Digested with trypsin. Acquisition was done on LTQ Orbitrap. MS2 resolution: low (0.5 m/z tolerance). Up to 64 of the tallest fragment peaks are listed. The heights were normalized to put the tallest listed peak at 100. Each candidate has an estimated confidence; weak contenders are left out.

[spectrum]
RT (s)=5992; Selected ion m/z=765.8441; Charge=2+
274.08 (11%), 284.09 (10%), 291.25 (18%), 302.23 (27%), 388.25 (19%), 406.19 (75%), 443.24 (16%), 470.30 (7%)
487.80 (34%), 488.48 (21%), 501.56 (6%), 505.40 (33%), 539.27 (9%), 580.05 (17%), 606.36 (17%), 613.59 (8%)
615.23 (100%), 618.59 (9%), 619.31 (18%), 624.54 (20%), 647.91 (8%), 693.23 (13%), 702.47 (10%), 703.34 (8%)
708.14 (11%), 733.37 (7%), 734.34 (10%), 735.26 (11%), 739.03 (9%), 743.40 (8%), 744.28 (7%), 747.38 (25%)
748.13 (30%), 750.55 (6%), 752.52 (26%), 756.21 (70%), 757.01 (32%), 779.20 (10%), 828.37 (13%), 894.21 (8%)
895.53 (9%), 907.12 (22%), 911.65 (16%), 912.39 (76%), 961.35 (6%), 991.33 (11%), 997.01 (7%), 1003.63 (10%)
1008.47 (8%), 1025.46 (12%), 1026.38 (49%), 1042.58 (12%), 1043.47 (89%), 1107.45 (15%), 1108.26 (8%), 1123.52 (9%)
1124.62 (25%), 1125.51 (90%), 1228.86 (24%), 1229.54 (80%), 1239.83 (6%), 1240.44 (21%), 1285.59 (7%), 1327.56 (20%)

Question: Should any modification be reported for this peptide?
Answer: Yes, this peptide has carbamidomethylation on C5 and a heavy SILAC label on K12.

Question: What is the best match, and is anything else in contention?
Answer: DWWMC(cam)QLVDSGK(+6) (prob. 0.99)

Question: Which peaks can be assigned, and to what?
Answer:
ion	m/z
y6	624.54
y7 +Q	752.52
y8 +C(cam)	912.39
y9 +M	1043.47
y10 +W	1229.54
y10++	615.23
b2 +DW	302.23
b4 +WM	619.31
b5 +C(cam)	779.20
y7-H2O	734.34
y8-NH3	895.53
y9-H2O	1025.46
b2-H2O	284.09
b3-H2O	470.30
a2	274.08
y6-H2O or y10-H2O++	606.36

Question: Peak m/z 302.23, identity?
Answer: For m/z 302.23, the assignment is b2: the first 2 residues (DW), charge 1+.